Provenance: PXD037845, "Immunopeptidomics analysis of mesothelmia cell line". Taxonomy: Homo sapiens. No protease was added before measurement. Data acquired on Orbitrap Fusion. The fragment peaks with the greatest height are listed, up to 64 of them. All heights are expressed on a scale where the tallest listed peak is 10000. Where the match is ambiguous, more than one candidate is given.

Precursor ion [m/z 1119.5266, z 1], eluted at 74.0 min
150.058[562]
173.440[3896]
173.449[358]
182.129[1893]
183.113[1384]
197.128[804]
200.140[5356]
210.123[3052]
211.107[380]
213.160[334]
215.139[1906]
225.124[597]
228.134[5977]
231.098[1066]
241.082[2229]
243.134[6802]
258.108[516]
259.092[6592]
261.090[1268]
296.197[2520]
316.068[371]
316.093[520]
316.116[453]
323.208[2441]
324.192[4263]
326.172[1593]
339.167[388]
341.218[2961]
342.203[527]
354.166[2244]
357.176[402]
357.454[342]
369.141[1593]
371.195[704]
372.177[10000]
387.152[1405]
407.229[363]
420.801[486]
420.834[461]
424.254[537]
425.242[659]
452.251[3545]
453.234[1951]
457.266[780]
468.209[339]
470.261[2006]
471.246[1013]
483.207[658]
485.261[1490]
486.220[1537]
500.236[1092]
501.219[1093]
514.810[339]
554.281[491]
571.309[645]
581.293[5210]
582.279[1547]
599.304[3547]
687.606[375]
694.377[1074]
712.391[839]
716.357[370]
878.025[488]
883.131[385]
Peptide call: QVIEEIEEM
Estimated confidence: confident, 99%
Competing matches: none in contention
Modified residues: none | Formula: C47H78N10O19S | Precursor mass error: +2.5 ppm | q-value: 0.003
Assignments: [(150.06, "y1+"), (200.14, "a2+"), (228.13, "b2+"), (261.09, "y2-H2O+"), (324.19, "int(VIE-H2O)"), (341.22, "b3+"), (342.20, "int(VIE)"), (354.17, "int(IEE-H2O)"), (372.18, "int(IEE)"), (452.25, "b4-H2O+"), (453.23, "b4-NH3+"), (470.26, "b4+"), (471.25, "int(VIEE)"), (485.26, "int(IEEI)"), (501.22, "int(EEIE)"), (571.31, "a5+"), (581.29, "b5-H2O+"), (582.28, "b5-NH3+"), (599.30, "b5+"), (694.38, "b6-H2O+"), (712.39, "b6+")]